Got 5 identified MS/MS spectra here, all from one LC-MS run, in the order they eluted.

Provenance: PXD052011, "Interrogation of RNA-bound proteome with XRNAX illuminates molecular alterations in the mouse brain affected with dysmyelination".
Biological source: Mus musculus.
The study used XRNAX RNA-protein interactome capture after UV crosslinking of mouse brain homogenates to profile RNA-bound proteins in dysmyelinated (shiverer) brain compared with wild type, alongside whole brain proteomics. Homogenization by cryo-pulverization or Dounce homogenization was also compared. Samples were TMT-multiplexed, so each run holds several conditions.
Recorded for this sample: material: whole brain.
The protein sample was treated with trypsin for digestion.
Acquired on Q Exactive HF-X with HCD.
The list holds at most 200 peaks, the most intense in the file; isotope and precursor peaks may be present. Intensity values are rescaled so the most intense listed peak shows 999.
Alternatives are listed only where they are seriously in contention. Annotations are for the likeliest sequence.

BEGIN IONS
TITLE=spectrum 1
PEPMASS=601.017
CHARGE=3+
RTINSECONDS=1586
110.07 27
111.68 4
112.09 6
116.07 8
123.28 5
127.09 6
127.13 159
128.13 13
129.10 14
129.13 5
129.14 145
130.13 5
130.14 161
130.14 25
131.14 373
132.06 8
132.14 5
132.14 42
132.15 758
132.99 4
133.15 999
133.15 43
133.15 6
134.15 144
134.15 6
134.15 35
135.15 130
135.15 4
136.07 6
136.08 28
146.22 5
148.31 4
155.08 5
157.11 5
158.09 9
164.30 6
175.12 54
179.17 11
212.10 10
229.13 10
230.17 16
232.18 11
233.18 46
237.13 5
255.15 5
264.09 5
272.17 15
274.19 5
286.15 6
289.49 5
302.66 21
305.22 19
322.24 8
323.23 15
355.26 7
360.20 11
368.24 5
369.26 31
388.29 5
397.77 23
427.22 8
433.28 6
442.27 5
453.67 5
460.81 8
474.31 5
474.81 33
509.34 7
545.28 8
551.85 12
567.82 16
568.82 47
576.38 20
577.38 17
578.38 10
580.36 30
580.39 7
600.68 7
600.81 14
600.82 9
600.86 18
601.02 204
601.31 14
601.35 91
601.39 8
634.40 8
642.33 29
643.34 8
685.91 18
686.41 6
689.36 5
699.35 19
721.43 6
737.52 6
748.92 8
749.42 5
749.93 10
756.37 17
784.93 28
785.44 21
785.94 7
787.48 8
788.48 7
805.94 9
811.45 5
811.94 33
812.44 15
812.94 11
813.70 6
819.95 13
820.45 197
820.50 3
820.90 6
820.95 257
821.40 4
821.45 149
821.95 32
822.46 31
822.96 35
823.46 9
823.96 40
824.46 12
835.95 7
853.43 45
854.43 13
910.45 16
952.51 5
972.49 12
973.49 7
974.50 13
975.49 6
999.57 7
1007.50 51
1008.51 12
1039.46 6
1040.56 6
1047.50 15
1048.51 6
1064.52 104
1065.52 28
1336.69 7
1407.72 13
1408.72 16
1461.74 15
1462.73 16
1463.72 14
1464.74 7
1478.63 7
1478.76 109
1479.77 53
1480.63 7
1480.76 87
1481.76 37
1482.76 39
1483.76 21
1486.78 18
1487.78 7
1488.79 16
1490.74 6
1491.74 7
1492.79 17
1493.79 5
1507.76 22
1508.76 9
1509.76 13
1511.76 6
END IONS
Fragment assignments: y1+ +R (175.12); y4+ +GGA (360.20); y7+ +GGA (545.28); y8+ +P (642.33); y9+ +G (699.35); y10+ +G (756.37); y11+ +P (853.43); y11++ (427.22); y12+ +G (910.45); y13+ +P (1007.50); y14+ +G (1064.52); b1+ +(+304.21)-K(+304.21) (737.52); b1++ (369.26); b2++ +G (397.77); b4++ +PG (474.81); b6++ +PG (551.85); b7++ +G (580.36); b10++ +PGG (685.91); b11++ +A (721.43); b12++ +G (749.93); y1-H2O+ (157.11); y1-NH3+ (158.09); y2-NH3+ (229.13); y3-NH3+ (286.15); y14-NH3+ (1047.50); prec+++ (601.02); internal-GPG (212.10); immonium R-NH3 (112.09); cleaved tag (305.22); reporter (127.13); reporter (128.13); reporter (129.13); reporter (129.14); reporter (130.13); reporter (130.14); reporter (130.14); reporter (131.14); reporter (132.14); reporter (132.14); reporter (132.15); reporter (133.15); reporter (133.15); reporter (133.15); reporter (134.15); reporter (134.15); reporter (134.15); reporter (135.15); reporter (135.15); prec+++ 13C (601.35); y8+ 13C (643.34); b10++ 13C (686.41); y11+ 13C (854.43); y13+ 13C (1008.51); y14-NH3+ 13C (1048.51); y14+ 13C (1065.52)
Best hit: (+304.21)-K(+304.21)GPGPGGPGGAGGAR
P(correct): 99%
Source protein: Neurogranin (Nrgn, P60761); Position in protein: 54-68; Measured neutral mass: 1800.029 Da

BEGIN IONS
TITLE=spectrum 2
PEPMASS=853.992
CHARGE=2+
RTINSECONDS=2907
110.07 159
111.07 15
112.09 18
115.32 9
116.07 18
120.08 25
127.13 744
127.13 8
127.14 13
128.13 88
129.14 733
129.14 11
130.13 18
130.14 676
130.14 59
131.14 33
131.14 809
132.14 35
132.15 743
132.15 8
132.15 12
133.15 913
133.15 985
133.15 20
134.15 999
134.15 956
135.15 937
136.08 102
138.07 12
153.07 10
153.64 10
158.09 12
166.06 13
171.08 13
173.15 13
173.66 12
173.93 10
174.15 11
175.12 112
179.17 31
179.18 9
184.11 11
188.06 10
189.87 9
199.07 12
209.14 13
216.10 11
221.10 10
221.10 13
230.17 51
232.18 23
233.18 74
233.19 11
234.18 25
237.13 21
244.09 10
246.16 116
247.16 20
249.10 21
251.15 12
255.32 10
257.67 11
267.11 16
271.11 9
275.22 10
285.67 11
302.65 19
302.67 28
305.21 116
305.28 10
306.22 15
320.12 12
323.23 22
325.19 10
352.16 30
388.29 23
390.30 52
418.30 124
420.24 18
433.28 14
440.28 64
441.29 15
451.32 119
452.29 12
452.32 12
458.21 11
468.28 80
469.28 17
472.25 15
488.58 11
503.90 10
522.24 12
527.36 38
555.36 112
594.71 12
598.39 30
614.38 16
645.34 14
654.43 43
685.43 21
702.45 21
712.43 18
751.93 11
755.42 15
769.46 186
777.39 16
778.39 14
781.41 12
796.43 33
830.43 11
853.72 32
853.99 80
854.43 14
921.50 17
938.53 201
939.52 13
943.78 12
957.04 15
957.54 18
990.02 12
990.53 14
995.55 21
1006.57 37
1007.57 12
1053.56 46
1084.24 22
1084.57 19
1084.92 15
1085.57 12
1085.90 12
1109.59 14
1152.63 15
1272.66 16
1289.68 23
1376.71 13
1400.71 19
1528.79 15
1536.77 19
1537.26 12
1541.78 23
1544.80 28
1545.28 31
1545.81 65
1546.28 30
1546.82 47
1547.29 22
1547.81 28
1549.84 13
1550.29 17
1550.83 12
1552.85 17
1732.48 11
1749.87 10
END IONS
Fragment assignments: y1+ +K(+304.21) (451.32); y2+ +F (598.39); y3+ +N (712.43); y5+ +PE (938.53); y6+ +D (1053.56); y7+ +V (1152.63); y8+ +H (1289.68); y8++ (645.34); b1+ +(+304.21)-L (418.30); b2+ +H (555.36); b3+ +V (654.43); b4+ +D (769.46); b6+ +PE (995.55); b7+ +N (1109.59); y5-NH3+ (921.50); y8-NH3+ (1272.66); a1+ (390.30); a2+ (527.36); prec++ (853.99); internal-HVD (352.16); immonium H (110.07); immonium F (120.08); cleaved tag (305.21); reporter (127.13); reporter (127.13); reporter (127.14); reporter (128.13); reporter (129.14); reporter (129.14); reporter (130.13); reporter (130.14); reporter (130.14); reporter (131.14); reporter (131.14); reporter (132.14); reporter (132.15); reporter (132.15); reporter (132.15); reporter (133.15); reporter (133.15); reporter (133.15); reporter (134.15); reporter (134.15); reporter (135.15); immonium H 13C (111.07); cleaved tag 13C (306.22); y1+ 13C (452.32)
Best hit: (+304.21)-LHVDPENFK(+304.21)
P(correct): 99%
Measured neutral mass: 1705.969 Da

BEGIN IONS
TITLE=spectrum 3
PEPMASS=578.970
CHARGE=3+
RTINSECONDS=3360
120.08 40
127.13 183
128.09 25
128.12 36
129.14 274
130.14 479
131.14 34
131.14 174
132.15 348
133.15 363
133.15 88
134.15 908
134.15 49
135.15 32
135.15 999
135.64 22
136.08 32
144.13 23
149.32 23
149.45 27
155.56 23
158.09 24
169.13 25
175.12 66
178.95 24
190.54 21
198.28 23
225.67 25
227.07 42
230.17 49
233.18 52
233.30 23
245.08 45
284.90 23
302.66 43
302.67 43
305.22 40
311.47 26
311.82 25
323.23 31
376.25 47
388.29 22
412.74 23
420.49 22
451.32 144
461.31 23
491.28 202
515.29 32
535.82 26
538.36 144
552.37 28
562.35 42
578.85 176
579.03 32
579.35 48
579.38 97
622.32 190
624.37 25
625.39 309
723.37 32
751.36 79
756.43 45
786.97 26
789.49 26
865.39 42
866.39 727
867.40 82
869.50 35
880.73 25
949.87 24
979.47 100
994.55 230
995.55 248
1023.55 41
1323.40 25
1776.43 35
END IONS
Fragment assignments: y1+ +K(+304.21) (451.32); y2+ +S (538.36); y3+ +S (625.39); y4+ +M (756.43); b1+ +(+304.21)-A (376.25); b2+ +D (491.28); b3+ +M (622.32); b4+ +E (751.36); b5+ +D (866.39); b6+ +L (979.47); a4+ (723.37); internal-ED-H2O (227.07); internal-ED (245.08); cleaved tag (305.22); reporter (127.13); reporter (129.14); reporter (130.14); reporter (131.14); reporter (131.14); reporter (132.15); reporter (133.15); reporter (133.15); reporter (134.15); reporter (134.15); reporter (135.15); reporter (135.15); b5+ 13C (867.40)
Best hit: (+304.21)-ADMEDLMSSK(+304.21)
P(correct): 99%
Source protein: Myosin-10 (Myh10, Q61879); Position in protein: 1511-1520; Measured neutral mass: 1733.888 Da

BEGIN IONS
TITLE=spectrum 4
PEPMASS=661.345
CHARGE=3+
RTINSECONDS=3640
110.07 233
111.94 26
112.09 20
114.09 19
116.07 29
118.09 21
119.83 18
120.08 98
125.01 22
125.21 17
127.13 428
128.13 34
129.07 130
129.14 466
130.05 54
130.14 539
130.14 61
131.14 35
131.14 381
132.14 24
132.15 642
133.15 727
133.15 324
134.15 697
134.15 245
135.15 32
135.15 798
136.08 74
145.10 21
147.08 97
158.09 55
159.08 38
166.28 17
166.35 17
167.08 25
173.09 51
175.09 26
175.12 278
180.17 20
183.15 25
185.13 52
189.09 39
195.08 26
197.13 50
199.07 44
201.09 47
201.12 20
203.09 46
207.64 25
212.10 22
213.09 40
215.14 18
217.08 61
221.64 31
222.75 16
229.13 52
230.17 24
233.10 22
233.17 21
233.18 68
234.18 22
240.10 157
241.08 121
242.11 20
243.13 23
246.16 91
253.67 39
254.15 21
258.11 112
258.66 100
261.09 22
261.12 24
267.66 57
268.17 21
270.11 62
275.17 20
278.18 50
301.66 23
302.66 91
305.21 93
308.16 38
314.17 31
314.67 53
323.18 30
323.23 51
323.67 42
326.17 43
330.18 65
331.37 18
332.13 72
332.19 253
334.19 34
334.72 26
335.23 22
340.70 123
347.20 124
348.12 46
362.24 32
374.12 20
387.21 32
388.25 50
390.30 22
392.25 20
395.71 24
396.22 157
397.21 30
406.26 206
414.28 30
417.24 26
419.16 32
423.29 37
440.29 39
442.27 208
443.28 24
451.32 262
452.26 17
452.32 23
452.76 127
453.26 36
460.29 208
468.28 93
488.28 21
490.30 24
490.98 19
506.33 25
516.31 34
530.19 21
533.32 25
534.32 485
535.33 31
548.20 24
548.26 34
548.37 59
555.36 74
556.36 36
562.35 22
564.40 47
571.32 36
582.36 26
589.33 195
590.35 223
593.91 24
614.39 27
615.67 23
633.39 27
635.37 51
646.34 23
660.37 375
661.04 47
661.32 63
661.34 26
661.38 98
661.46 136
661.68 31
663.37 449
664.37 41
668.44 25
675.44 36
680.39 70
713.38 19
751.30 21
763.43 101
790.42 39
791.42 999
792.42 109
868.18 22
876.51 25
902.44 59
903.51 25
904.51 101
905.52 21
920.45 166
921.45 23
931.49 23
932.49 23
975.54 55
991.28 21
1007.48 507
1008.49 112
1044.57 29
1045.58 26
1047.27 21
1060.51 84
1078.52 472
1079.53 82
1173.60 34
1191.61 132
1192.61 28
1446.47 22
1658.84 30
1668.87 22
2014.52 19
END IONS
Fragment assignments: y1+ +R (175.12); y2+ +A (246.16); y3+ +T (347.20); y4+ +L (460.29); y5+ +E (589.33); y8+ +EMA (920.45); y9+ +S (1007.48); y10+ +A (1078.52); b1+ +(+304.21)-T (406.26); b2+ +Q (534.32); b3+ +E (663.37); b4+ +Q (791.42); b5+ +L (904.51); b6+ +A (975.54); y1-NH3+ (158.09); y2-NH3+ (229.13); y3-NH3+ (330.18); y4-H2O+ (442.27); y4-H2O++ (221.64); y5-H2O+ (571.32); y8-H2O+ (902.44); y10-H2O+ (1060.51); b2-H2O+ (516.31); b3-NH3+ (646.34); b7-H2O+ (1044.57); b8-H2O+ (1173.60); a2+ (506.33); a3+ (635.37); a4+ (763.43); a5+ (876.51); prec+++ (661.34); internal-TA-CO (145.10); internal-AS (159.08); internal-TA (173.09); internal-MA-CO (175.09); internal-LA (185.13); internal-SE-CO (189.09); internal-LT-H2O (197.13); internal-SE-H2O (199.07); internal-AE (201.09); internal-MA (203.09); internal-LT (215.14); internal-SE (217.08); internal-EM-CO (233.10); internal-QE-H2O (240.10); internal-EL (243.13); internal-QE (258.11); internal-EM (261.09); internal-AEL (314.17); internal-EMA (332.13); internal-SEM (348.12); internal-ASEM (419.16); immonium R-NH3 (112.09); cleaved tag (305.21); reporter (127.13); reporter (128.13); reporter (129.14); reporter (130.14); reporter (130.14); reporter (131.14); reporter (131.14); reporter (132.14); reporter (132.15); reporter (133.15); reporter (133.15); reporter (134.15); reporter (134.15); reporter (135.15); reporter (135.15); y4-H2O+ 13C (443.28); b2+ 13C (535.33); prec+++ 13C (661.68); b3+ 13C (664.37); b4+ 13C (792.42); b5+ 13C (905.52); y8+ 13C (921.45); y9+ 13C (1008.49); y10+ 13C (1079.53)
Best hit: (+304.21)-TQEQLASEMAELTAR
P(correct): 98%
Source protein: Moesin (Msn, P26041); Position in protein: 413-427; Measured neutral mass: 1981.013 Da

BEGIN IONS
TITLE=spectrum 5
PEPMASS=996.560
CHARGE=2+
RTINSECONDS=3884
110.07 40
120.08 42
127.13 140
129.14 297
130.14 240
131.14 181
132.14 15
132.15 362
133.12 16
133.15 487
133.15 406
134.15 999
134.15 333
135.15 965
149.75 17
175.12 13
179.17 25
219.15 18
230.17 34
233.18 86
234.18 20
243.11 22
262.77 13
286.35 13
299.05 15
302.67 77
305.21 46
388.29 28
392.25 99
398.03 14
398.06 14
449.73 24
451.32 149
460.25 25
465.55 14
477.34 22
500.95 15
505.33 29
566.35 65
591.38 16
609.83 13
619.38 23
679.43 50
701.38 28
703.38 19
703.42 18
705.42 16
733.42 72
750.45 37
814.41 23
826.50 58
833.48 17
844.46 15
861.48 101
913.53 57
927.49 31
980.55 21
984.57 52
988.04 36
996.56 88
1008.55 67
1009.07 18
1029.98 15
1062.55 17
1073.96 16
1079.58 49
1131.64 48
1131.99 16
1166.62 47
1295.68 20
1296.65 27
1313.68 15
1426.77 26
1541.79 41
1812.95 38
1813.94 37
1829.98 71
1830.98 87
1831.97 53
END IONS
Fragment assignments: y1+ +K(+304.21) (451.32); y2+ +D (566.35); y3+ +I (679.43); y4+ +F (826.50); y5+ +S (913.53); y6+ +A (984.57); y7+ +F (1131.64); b1+ +(+304.21)-S (392.25); b2+ +L (505.33); b3+ +N (619.38); b4+ +N (733.42); b5+ +Q (861.48); b6+ +F (1008.55); b7+ +A (1079.58); b8+ +S (1166.62); b9+ +F (1313.68); b10+ +I (1426.77); b11+ +D (1541.79); b5-NH3+ (844.46); b7-NH3+ (1062.55); b9-H2O+ (1295.68); b9-NH3+ (1296.65); a2+ (477.34); a3+ (591.38); a4+ (705.42); a5+ (833.48); a6+ (980.55); prec-NH3++ (988.04); prec++ (996.56); internal-NQ (243.11); immonium F (120.08); cleaved tag (305.21); reporter (127.13); reporter (129.14); reporter (130.14); reporter (131.14); reporter (132.14); reporter (132.15); reporter (133.15); reporter (133.15); reporter (134.15); reporter (134.15); reporter (135.15)
Best hit: (+304.21)-SLNNQFASFIDK(+304.21)
P(correct): 99%
Measured neutral mass: 1991.105 Da